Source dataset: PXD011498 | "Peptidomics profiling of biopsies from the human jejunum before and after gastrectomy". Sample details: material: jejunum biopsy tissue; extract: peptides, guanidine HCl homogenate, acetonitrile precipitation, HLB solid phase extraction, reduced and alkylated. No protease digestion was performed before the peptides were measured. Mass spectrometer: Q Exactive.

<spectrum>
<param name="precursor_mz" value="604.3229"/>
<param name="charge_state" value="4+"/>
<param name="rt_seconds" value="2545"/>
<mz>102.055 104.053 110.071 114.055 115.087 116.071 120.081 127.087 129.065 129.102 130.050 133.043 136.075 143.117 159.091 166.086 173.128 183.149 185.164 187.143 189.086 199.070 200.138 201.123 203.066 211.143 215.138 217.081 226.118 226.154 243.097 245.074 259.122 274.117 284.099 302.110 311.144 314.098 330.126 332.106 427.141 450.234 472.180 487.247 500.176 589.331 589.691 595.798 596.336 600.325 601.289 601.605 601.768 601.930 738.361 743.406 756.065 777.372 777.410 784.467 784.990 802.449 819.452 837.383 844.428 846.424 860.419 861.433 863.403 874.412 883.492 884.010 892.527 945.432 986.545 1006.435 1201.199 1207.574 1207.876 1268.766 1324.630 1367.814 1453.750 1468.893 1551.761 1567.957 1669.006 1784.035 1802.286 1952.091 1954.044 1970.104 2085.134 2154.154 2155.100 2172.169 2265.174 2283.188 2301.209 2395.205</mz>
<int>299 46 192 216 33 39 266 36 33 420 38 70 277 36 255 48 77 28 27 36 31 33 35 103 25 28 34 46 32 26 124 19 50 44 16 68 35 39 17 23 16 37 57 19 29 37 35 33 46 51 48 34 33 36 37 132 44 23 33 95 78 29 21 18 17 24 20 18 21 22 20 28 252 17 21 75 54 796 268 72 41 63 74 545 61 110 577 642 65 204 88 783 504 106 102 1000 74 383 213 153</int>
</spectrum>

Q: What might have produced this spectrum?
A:
1) (+42.01)-AESDWDTVTVLRKKGPTAAQAK	99%

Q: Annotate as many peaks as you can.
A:
102.055: immonium E
114.055: b1+
129.102: y1-H2O+
159.091: immonium W
189.086: int ES-CO
199.070: int ES-H2O
200.138: y2-H2O+
201.123: y2-NH3+
203.066: int SD
217.081: int ES
243.097: b2+
274.117: int DW-CO
302.110: int DW
314.098: int ESD-H2O
330.126: b3+
332.106: int ESD
427.141: b4-H2O+
589.331: y6+
743.406: y8+
884.010: y17-NH3++
892.527: y17++
1268.766: y12+
1468.893: y14+
1567.957: y15+
1669.006: y16+
1784.035: y17+
1952.091: y18-H2O+
1970.104: y18+
2085.134: y19+
2154.154: y20-H2O+
2172.169: y20+
2283.188: y21-H2O+
2301.209: y21+

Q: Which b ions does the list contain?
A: b1, b2 and b3.

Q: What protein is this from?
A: Endothelial differentiation-related factor 1 (EDF1, O60869), residues 2 to 23.